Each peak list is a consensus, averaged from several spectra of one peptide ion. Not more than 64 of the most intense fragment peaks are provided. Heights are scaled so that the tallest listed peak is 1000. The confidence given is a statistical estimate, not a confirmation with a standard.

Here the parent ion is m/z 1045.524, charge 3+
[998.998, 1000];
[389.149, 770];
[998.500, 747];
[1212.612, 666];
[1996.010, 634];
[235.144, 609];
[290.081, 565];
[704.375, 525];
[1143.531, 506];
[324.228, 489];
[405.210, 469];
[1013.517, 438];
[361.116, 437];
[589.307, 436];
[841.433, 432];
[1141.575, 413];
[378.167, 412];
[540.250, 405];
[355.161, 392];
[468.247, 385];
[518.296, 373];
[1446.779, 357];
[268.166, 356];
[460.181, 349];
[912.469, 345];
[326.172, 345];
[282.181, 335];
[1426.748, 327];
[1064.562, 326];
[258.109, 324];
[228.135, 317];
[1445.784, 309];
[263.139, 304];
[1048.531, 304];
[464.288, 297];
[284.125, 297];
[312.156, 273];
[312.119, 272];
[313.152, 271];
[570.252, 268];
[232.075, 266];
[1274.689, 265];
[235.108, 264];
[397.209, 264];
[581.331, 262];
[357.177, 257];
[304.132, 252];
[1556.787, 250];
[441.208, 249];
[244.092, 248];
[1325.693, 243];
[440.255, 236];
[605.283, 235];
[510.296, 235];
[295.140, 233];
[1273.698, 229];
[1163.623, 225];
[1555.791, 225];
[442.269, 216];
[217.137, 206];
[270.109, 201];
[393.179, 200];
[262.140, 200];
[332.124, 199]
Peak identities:
m/z 405.210: y3
m/z 518.296: y4
m/z 704.375: y5
m/z 841.433: y6
m/z 912.469: y7
m/z 1013.517: y8
m/z 1141.575: y9
m/z 1212.612: y10
m/z 1325.693: y11
m/z 1426.748: y12
m/z 1555.791: y13
m/z 998.500: y17++
m/z 258.109: b3
m/z 355.161: b4
m/z 468.247: b5
m/z 581.331: b6
m/z 440.255: a5
m/z 282.181: internal-APL
m/z 284.125: internal-DAP
m/z 295.140: internal-PSQ-H2O
m/z 313.152: internal-PSQ
m/z 324.228: internal-PLL
m/z 361.116: internal-AC[Carbamidomethyl]E
m/z 389.149: internal-C[Carbamidomethyl]EV
m/z 397.209: internal-DAPL
m/z 441.208: internal-PSQQ
m/z 460.181: internal-AC[Carbamidomethyl]EV
m/z 570.252: internal-PSQQE
m/z 998.998: y17++ 13C
m/z 1556.787: y13 13C
Rank 1: ADAPLLAC[Carbamidomethyl]EVVPSQQETLAQTAHWITER, 99%
Modified residues: carbamidomethylation on C8; Theoretical neutral mass: 3133.5502 Da; Share of listed intensity explained: 53%; Backbone bonds with an ion: 16 of 27

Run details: Sample organism: Escherichia coli. The spectra were recorded with HCD fragmentation.